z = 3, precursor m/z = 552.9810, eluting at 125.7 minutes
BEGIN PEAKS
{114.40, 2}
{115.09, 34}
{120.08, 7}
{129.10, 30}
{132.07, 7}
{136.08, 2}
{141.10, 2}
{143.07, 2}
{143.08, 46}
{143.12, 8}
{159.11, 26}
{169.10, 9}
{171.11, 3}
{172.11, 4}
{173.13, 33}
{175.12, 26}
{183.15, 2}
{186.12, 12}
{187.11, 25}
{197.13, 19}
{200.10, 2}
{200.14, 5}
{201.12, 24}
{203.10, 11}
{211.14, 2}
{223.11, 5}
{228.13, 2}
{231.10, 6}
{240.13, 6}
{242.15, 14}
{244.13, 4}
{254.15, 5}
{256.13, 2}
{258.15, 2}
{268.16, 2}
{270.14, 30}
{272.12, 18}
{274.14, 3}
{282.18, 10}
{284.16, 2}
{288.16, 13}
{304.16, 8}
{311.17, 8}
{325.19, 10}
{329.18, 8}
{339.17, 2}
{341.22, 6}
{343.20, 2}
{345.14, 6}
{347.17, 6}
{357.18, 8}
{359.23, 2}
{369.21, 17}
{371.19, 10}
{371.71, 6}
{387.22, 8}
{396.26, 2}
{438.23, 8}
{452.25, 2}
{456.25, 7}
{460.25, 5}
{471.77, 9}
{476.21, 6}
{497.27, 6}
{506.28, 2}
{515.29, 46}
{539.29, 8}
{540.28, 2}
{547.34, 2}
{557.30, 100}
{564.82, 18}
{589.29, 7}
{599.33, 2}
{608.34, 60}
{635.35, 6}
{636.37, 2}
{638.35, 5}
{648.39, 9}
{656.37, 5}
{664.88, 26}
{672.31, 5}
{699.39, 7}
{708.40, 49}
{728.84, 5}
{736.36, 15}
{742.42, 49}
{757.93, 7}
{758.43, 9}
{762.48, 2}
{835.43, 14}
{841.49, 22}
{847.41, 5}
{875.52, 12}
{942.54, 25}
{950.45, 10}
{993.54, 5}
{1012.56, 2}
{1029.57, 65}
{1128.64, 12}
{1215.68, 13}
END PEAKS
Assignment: AAVSLSVSTVK[Carbamidomethyl]PLGDR
Confidence: very likely, 90%
Other possibilities: -
Modifications: carbamidomethylation on K11; Calculated monoisotopic mass: 1655.9206 Da; Matched intensity: 71%; Cleavages seen: 13 of 15; Observed mass: 1655.921 Da
Peak assignments: a2 = 115.09, b2 = 143.08, AV-CO internal = 143.12, VS-CO internal = 159.11, VS-H2O internal = 169.10, AV internal = 171.11, SL-CO internal = 173.13, y1 = 175.12, PL-CO internal = 183.15, VS internal = 187.11, SL internal = 201.12, PL internal = 211.14, AVS-H2O internal = 240.13, b3 = 242.15, SVS-H2O internal = 256.13, AVS internal = 258.15, PLG internal = 268.16, SLS-H2O internal = 270.14, SVS internal = 274.14, SLS internal = 288.16, b4-H2O = 311.17, b4 = 329.18, y3 = 347.17, y6++ = 371.71, VSLS internal = 387.22, K[Carbamidomethyl]PL internal = 396.26, y4 = 460.25, y8++ = 471.77, y9-H2O++ = 506.28, y9++ = 515.29, y5-H2O = 539.29, y5 = 557.30, y10++ = 564.82, y11++ = 608.34, y12-NH3++ = 656.37, y12++ = 664.88, y13-H2O++ = 699.39, y13++ = 708.40, y6 = 742.42, y14++ = 757.93, y14++ isotope = 758.43, y7 = 841.49, y8 = 942.54, y9 = 1029.57, y10 = 1128.64, y11 = 1215.68

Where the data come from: Recorded for this sample: organism: Synechococcus; treatment: cyanophage infection. The sample was digested using trypsin. Which instrument and fragmentation? Q Exactive and HCD.